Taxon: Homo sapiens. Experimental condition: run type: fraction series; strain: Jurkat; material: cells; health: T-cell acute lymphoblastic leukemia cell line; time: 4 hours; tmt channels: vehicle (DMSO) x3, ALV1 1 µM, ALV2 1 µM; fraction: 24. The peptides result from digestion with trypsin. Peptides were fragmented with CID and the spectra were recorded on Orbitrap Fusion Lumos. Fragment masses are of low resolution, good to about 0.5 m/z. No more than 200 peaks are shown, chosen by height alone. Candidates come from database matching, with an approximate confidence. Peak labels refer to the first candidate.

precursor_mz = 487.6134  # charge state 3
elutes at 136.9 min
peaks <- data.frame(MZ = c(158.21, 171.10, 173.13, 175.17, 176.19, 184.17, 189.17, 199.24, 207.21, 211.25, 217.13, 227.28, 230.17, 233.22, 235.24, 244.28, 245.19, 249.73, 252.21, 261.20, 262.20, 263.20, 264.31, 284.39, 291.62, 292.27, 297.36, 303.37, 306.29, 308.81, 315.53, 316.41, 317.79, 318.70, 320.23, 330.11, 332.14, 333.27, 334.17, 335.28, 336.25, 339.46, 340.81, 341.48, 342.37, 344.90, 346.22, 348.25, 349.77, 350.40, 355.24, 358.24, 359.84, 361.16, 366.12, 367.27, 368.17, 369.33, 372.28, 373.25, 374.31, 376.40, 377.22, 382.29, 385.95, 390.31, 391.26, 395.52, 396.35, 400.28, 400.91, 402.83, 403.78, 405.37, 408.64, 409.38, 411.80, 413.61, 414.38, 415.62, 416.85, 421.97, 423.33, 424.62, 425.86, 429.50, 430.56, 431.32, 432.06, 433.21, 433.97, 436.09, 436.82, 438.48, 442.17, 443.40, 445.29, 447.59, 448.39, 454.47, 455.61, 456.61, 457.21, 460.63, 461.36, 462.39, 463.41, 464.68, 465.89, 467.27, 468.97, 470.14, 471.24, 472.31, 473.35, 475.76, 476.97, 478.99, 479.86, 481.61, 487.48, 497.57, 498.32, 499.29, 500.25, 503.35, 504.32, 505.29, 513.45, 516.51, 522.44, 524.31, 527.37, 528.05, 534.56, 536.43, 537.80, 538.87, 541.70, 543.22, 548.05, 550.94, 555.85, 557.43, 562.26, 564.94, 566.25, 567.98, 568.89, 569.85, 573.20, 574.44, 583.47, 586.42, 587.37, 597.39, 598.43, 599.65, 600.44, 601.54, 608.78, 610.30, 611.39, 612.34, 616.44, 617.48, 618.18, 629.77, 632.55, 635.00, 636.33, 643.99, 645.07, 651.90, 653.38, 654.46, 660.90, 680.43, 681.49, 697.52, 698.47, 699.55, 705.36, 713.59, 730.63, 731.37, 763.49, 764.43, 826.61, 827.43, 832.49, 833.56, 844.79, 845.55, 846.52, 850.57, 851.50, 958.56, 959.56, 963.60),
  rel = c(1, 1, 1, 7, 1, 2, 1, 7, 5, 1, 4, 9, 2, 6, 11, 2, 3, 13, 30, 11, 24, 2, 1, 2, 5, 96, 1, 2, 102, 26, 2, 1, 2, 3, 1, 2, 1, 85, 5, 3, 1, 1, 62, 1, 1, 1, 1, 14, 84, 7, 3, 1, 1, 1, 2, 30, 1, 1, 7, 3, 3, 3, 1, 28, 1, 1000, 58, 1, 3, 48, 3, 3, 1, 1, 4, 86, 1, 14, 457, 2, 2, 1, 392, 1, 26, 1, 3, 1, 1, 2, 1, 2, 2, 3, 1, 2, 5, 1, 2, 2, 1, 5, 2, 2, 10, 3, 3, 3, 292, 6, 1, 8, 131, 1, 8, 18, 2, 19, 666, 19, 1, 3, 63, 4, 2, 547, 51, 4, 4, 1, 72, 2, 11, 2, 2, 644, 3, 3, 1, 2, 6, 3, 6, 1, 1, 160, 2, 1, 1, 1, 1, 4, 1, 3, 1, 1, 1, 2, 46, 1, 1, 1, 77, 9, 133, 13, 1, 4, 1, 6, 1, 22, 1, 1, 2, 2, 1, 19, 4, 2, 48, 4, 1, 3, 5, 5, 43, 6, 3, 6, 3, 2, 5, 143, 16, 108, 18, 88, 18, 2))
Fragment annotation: y5++ at 252.21 | y2 at 262.20 | b3++ at 306.29 | y6++ at 308.81 | y3 at 333.27 | b4++ at 349.77 | b1 at 367.27 | b1 13C at 368.17 | y7++ at 382.29 | y4 at 390.31 | y4 13C at 391.26 | b5-H2O++ at 414.38 | b5++ at 423.33 | y8++ at 425.86 | b6-H2O++ or b6-NH3++ at 471.24 | b6++ at 479.86 | b2 at 498.32 | b2 13C at 499.29 | y5 at 503.35 | y5 13C at 504.32 | b7++ at 536.43 | b8++ at 564.94 | b9++ at 600.44 | b3 at 611.39 | b3 13C at 612.34 | y6 at 616.44 | y6 13C at 617.48 | b10++ at 643.99 | b4 at 698.47 | b4 13C at 699.55 | y7 at 763.49 | y7 13C at 764.43 | b5 at 845.55 | b5 13C at 846.52 | y8 at 850.57 | y8 13C at 851.50 | b6 at 958.56 | b6 13C at 959.56
Proposed peptide: [TMT6plex]-HMISFLLGASR (99%)
Mods: a TMT 6/10/11-plex tag on the N-terminus
Chemical formula: C63[13C]4H110N17[15N]O16S
Calculated monoisotopic mass: 1459.8172 Da
Precursor error: +0.8 ppm
Explained intensity: 82%
Bonds covered: 10 of 10
Protein's organism: Homo sapiens
Residues the ladder does not order: none